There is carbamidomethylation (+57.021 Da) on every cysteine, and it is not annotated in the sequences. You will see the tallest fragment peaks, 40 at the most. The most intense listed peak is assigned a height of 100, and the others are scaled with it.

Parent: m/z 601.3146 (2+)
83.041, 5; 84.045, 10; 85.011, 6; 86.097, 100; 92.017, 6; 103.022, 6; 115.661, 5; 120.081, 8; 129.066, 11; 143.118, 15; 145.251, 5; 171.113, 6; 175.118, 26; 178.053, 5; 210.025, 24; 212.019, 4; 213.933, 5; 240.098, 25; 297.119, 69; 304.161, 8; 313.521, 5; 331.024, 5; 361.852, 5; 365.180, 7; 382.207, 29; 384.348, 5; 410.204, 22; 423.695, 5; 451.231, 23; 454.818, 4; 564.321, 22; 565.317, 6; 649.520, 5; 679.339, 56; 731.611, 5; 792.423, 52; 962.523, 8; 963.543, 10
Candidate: [-17.0265]-QQGLLDLFER (secure, 99%)
Mass error: +0.6 ppm
Share of listed intensity explained: 73%
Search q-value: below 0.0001
Neutral mass: 1200.615 Da
Order taken from the database: Q1-Q2, D6-L7
Fragment matches: a1 84.045, immonium L/I 86.097, immonium F 120.081, int. GL-CO 143.118, int. GL 171.113, y1 175.118, b2 240.098, b3 297.119, y2 304.161, a4 382.207, b4 410.204, y3 451.231, y5 679.339, y6 792.423, y8 962.523

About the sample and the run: The study's record names Leishmania tarentolae and Trypanosoma cruzi cruzi. Digest: trypsin. Instrument used: Q Exactive.